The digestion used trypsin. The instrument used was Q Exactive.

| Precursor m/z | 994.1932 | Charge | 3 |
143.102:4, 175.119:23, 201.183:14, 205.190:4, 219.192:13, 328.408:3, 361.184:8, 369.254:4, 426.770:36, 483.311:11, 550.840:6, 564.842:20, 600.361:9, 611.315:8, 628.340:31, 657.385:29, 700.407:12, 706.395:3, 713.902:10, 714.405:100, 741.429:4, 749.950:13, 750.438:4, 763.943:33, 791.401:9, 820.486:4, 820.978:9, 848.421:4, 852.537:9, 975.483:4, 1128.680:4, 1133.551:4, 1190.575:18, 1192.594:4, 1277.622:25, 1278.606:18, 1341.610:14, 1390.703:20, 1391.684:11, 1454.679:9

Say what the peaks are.
y1 = 175.119 | y3 = 361.184 | b1^2 = 369.254 | b2^2 = 426.770 | b3^2 = 483.311 | b4^2 = 564.842 | b5^2 = 600.361 | y6-NH3 = 611.315 | y6 = 628.340 | b6^2 = 657.385 | b7^2 = 714.405 | b8^2 = 763.943 | y7 = 791.401 | b9^2 = 820.486 | b2 = 852.537 | y9-CH4SO = 975.483 | b4 = 1128.680 | y11-CH4SO = 1133.551 | y12-CH4SO = 1190.575 | y13 = 1341.610 | y14 = 1454.679

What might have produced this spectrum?
#1 [+304.2054]-K[+304.2054]DLYANNVLSGGTTM[+15.9949]YPGIADR (confidence 0.99)